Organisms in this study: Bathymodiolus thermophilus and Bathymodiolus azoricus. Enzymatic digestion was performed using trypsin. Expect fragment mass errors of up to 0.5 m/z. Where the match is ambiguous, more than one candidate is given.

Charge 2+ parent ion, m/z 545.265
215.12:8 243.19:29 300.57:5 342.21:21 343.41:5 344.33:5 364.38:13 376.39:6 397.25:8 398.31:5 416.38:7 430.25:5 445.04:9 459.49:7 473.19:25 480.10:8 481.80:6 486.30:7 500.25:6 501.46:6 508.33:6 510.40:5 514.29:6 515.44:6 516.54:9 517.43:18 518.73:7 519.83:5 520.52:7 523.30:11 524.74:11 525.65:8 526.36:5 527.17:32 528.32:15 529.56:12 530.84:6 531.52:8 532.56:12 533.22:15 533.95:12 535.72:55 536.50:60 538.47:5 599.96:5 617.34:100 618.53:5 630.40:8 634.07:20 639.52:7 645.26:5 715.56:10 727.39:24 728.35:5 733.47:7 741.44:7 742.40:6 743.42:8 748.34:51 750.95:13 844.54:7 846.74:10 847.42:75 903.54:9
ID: LEVMPEESR
Confidence: fairly confident, 95%
Calculated monoisotopic mass: 1088.5172 Da | Bonds covered: 3 of 8 | Precursor neutral mass: 1088.515 Da | Residues whose order the peaks leave open: L1-E2, P5-R9
Peak labels:
215.12 8 a2
243.19 29 b2
300.57 5 ?
342.21 21 b3
343.41 5 ?
344.33 5 ?
364.38 13 ?
376.39 6 ?
397.25 8 ?
398.31 5 ?
416.38 7 ?
430.25 5 ?
445.04 9 ?
459.49 7 ?
473.19 25 b4
480.10 8 ?
481.80 6 ?
486.30 7 ?
500.25 6 ?
501.46 6 ?
508.33 6 ?
510.40 5 ?
514.29 6 ?
515.44 6 ?
516.54 9 ?
517.43 18 ?
518.73 7 ?
519.83 5 ?
520.52 7 ?
523.30 11 ?
524.74 11 ?
525.65 8 ?
526.36 5 ?
527.17 32 ?
528.32 15 ?
529.56 12 ?
530.84 6 ?
531.52 8 ?
532.56 12 ?
533.22 15 ?
533.95 12 ?
535.72 55 ?
536.50 60 precursor-H2O^2+
538.47 5 ?
599.96 5 ?
617.34 100 y5
618.53 5 y5 13C
630.40 8 ?
634.07 20 ?
639.52 7 ?
645.26 5 ?
715.56 10 ?
727.39 24 ?
728.35 5 ?
733.47 7 ?
741.44 7 ?
742.40 6 ?
743.42 8 ?
748.34 51 y6
750.95 13 ?
844.54 7 ?
846.74 10 ?
847.42 75 y7
903.54 9 ?